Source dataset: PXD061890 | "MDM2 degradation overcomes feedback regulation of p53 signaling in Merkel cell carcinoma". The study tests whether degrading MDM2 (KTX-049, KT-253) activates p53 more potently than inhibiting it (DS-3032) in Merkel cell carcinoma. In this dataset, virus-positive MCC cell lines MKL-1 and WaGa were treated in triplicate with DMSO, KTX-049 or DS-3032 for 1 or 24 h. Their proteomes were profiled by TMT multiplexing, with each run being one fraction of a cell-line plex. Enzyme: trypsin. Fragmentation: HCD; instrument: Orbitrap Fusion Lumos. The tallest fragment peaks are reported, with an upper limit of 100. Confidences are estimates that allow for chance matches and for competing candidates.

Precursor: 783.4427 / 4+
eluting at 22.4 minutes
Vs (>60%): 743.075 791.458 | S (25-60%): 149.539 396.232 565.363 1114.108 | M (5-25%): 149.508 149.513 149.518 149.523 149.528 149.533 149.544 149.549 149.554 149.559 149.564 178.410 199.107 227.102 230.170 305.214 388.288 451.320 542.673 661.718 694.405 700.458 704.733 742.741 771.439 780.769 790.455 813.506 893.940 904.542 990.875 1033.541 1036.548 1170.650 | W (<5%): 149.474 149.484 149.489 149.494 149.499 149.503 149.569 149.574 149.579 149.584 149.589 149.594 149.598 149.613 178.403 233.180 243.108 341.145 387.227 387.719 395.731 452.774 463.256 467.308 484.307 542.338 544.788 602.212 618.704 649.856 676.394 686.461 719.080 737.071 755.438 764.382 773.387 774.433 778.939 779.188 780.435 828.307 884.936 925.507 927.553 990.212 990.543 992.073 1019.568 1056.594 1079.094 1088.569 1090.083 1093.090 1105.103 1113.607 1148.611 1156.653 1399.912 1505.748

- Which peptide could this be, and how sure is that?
  (+304.21)-K(+304.21)ETK(+304.21)PEPMEEDLPENK(+304.21) (confident)

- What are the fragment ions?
  199.107 -> PE-CO internal; 227.102 -> PE internal; 305.214 -> cleaved tag; 341.145 -> PEN internal; 387.227 -> y4-H2O(2+); 387.719 -> y4-NH3(2+); 396.232 -> y4(2+); 451.320 -> y1; 452.774 -> y5(2+); 467.308 -> b4(3+); 484.307 -> b3(2+); 542.673 -> b6(3+); 565.363 -> y2; 602.212 -> PMEED internal; 618.704 -> b8(3+); 661.718 -> b9(3+); 676.394 -> y3-H2O; 694.405 -> y3; 700.458 -> b4(2+); 704.733 -> b10(3+); 743.075 -> b11(3+); 774.433 -> y4-NH3; 778.939 -> p-H2O(4+); 779.188 -> p-NH3(4+); 780.769 -> b12(3+); 791.458 -> y4; 813.506 -> b6(2+); 904.542 -> y5; 927.553 -> b8(2+); 992.073 -> b9(2+); 1019.568 -> y6; 1056.594 -> b10(2+); 1105.103 -> b11-H2O(2+); 1114.108 -> b11(2+); 1148.611 -> y7; 1170.650 -> b12(2+); 1399.912 -> b4; 1505.748 -> y10

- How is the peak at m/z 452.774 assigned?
  m/z 452.774 is due to y5(2+), that is, the last 5 residues (LPENK), charge 2+.